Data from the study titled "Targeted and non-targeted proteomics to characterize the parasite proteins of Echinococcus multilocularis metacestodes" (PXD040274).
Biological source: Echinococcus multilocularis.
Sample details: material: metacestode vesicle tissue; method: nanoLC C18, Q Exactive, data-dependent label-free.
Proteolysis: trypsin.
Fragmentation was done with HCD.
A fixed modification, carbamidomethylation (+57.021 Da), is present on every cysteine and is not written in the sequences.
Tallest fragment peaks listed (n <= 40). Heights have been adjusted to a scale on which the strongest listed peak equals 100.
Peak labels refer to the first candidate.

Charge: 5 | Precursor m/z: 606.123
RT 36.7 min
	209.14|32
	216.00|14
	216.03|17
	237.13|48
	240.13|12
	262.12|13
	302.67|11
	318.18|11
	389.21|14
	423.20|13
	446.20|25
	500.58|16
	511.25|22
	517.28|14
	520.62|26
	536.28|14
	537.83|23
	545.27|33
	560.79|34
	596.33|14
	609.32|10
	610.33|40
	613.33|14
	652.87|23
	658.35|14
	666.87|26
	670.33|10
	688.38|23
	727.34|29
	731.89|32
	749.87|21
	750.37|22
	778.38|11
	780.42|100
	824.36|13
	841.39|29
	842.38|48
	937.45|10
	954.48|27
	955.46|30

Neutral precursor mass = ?
Neutral mass = 5 × (m/z − 1.00728) = 3025.579 Da.

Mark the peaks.
y3 +GNK (318.18); y4 +A (389.21); y7 +GSH (670.33); y8 +G (727.34); y9 +N (841.39); y10 +L (954.48); y15++ (749.87); b2 +HV (237.13); b4 +AD (423.20); b5 +L (536.28); b8 +AGN (778.38); b10++ +KD (511.25); b11++ +V (560.79); b12++ +V (610.33); b13++ +L (666.87); y9-NH3 (824.36); y10-NH3 (937.45); b13-NH3++ (658.35); a2 (209.14); internal FN (262.12); internal PSFN (446.20); internal PSFNV (545.27)

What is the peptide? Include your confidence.
1) HVADLAGNKDVVLPVPSFNVLNGGSHAGNK (almost certain)

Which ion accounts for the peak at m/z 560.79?
Identity of m/z 560.79: b11++ - the first 11 residues (HVADLAGNKDV), charge 2+.